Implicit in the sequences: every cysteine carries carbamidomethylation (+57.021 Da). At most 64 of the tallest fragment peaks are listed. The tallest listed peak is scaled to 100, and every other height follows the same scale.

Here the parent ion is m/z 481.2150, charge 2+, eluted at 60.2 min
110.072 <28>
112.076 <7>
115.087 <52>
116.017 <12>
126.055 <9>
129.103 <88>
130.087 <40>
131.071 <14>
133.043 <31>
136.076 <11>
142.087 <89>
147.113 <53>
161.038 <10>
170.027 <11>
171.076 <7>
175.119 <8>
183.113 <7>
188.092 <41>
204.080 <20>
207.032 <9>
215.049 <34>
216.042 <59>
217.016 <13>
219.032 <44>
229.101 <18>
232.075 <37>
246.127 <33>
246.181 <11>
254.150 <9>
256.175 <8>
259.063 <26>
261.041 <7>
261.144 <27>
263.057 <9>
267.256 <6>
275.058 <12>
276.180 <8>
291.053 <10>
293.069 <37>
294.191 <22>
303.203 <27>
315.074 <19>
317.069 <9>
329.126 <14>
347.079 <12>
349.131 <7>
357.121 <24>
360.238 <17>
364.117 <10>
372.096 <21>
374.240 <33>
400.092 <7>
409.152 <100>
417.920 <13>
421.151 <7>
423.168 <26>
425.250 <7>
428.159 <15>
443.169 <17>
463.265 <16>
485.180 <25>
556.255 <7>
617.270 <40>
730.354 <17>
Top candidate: ACLY(+79.97)AGVK
Confidence: high, 99%
Modifications: phosphorylation on Y4 | Formula: C39H65N10O14PS | Theoretical neutral mass: 960.4140 Da | Share of listed intensity explained: 32% | Backbone bonds with an ion: 6 of 7 | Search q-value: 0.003 | Measured neutral mass: 960.415 Da | Order not fixed by the main ion series: A1-C2
Peak identities:
- 147.113: y1
- 246.181: y2
- 303.203: y3
- 374.240: y4
- 617.270: y5
- 730.354: y6
- 232.075: b2
- 129.103: y1-H2O
- 130.087: y1-NH3
- 204.080: a2
- 133.043: immonium C(cam)
- 136.076: immonium Y
- 216.042: immonium Y(ph)

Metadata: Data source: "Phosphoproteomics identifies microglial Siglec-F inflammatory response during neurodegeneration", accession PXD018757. The sample derives from Mus musculus. Conditions of this sample: method: TMT labelled, phosphopeptide enrichment, LC-MS/MS; extract: phosphotyrosine enrichment. enzyme=trypsin. Fragmentation technique: HCD.